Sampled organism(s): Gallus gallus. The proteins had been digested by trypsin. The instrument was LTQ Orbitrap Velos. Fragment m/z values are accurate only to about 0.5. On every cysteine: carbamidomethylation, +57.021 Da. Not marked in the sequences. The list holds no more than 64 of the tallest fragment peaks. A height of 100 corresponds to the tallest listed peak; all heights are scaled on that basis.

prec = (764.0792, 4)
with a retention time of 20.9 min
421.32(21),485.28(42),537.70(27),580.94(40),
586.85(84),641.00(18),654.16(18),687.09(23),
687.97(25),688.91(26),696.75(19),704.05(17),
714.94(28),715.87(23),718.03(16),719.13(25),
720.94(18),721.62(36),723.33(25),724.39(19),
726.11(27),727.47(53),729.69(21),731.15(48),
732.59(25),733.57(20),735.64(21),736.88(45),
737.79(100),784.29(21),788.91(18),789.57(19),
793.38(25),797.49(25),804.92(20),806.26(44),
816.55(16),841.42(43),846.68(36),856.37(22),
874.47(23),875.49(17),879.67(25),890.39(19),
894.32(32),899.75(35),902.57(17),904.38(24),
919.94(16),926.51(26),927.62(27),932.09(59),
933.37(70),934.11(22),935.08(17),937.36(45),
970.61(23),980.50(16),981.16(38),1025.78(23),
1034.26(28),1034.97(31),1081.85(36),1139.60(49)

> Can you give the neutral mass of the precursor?
3052.288 Da [(m/z − 1.00728) × 4].

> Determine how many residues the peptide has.
Peptide length = 26 residues.

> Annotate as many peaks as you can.
y6 727.47; y7 784.29; y8 841.42; y8^2 421.32; y9^2 485.28; y13^2 737.79; y14^2 806.26; y15^2 879.67; y15^3 586.85; y17^2 980.50; y17^3 654.16; y19^2 1081.85; y19^3 721.62; y23^3 899.75; y24^3 933.37; y16^2 or b24^3 937.36

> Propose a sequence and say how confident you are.
QKTCCVDTTSDFHTCQDKGGHCVSPK (99%)

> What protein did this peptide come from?
Gallinacin-11 (GAL11, Q6IV20), residues 57 to 82 (other genes whose proteins hold it: 1).

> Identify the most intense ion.
Assignment for m/z 737.79: y13^2, i.e. the last 13 residues (TCQDKGGHCVSPK), charge 2+.